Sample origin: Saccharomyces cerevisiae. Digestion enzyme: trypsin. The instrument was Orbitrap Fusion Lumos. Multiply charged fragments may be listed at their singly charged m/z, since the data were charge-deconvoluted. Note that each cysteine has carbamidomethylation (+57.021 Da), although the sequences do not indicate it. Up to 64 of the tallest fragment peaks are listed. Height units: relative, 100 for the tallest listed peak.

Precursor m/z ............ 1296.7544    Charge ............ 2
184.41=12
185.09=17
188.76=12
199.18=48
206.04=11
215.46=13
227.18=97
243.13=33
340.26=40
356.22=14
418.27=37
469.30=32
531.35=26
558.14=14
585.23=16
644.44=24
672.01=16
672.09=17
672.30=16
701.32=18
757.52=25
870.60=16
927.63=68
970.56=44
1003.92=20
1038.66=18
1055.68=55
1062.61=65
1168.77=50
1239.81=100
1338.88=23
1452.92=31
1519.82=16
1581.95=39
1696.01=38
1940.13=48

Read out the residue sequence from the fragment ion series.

A precursor at m/z 1296.7544 with charge 2+ means a neutral mass of 2591.494 Da.

y ions read from the C-terminal end; the starting point is water plus a proton (19.018):
y(n) 418.27: +399.25 = a gap, not read here
y(n) 531.35: +113.08 = L/I
y(n) 644.44: +113.09 = L/I
y(n) 757.52: +113.08 = L/I
y(n) 870.60: +113.08 = L/I
y(n) 927.63: +57.03 = G
y(n) 1055.68: +128.05 = Q
y(n) 1168.77: +113.09 = L/I
y(n) 1239.81: +71.04 = A
y(n) 1338.88: +99.07 = V
y(n) 1452.92: +114.04 = N
y(n) 1581.95: +129.03 = E
y(n) 1696.01: +114.06 = N
y(n) 1940.13: +244.12 = perhaps F + P, or L/I + M (order unknown)
Remaining mass between the last y ion and MH+: 652.37 = a gap, not read here

Start at 1.007 (a proton) and follow the b series from the N-terminus:
b2 227.18: +226.17 = possibly L/I + L/I
b3 340.26: +113.08 = L/I
b4 469.30: +129.04 = E

Joining the ladders at b 469.30 and y 1940.13: 184.08 = perhaps P + S (order unknown)

Putting the steps together: <gap 226.17>LE<gap 184.08><gap 244.12>NENVALQGLLLL<gap 399.25>. This is not a full sequence. Leu and Ile weigh the same, so both are written L.

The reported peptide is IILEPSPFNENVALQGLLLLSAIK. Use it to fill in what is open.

226.17 = II (calculated 226.168)
184.08 = PS (calculated 184.085)
244.12 = PF (calculated 244.121)
399.25 = SAIK (calculated 399.248)
Whole peptide: calculated 2591.494 Da, measured 2591.494.

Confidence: very strong
Ion assignments:
* 185.09 = internal-PS
* 199.18 = a2
* 227.18 = b2
* 243.13 = internal-LE
* 340.26 = b3
* 356.22 = internal-ILE
* 418.27 = y4
* 469.30 = b4
* 531.35 = y5
* 644.44 = y6
* 672.30 = internal-PSPFNE
* 757.52 = y7
* 870.60 = y8
* 927.63 = y9
* 970.56 = y18²⁺
* 1038.66 = y10-NH3
* 1055.68 = y10
* 1062.61 = y20²⁺
* 1168.77 = y11
* 1239.81 = y12
* 1338.88 = y13
* 1452.92 = y14
* 1519.82 = b14-H2O
* 1581.95 = y15
* 1696.01 = y16
* 1940.13 = y18